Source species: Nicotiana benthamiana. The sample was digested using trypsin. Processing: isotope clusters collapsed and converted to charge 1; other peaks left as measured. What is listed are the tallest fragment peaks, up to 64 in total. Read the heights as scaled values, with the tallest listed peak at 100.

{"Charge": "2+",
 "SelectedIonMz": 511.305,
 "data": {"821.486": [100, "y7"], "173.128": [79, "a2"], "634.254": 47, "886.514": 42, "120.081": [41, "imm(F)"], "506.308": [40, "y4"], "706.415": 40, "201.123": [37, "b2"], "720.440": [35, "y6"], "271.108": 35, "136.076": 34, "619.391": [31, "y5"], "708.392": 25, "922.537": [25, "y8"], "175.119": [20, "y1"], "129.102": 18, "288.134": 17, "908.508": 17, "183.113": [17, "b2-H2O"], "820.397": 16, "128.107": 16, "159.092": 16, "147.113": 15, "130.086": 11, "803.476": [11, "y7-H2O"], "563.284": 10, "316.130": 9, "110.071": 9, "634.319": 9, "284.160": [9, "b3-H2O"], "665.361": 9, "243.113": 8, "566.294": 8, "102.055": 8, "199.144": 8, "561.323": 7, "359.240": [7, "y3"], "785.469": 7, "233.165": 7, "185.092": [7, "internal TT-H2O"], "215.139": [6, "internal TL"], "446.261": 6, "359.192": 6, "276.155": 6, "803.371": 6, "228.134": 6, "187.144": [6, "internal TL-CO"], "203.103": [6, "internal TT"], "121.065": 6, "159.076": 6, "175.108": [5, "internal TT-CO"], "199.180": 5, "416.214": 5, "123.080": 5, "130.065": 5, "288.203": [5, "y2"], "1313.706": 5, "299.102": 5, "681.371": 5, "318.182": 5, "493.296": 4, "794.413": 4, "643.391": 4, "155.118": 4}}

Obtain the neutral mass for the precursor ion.
Evaluating 2 × (m/z − 1.00728) gives 1020.595 Da.

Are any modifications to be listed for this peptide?
No, none.

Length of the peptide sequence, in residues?
The peptide is 9 residues long.

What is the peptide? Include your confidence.
VTTTLFALR
Certainty: high, 99%
Runners-up: nothing close

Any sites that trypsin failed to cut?
No site was missed.

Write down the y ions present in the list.
y1, y2, y3, y4, y5, y6, y7 and y8.

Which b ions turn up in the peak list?
b2.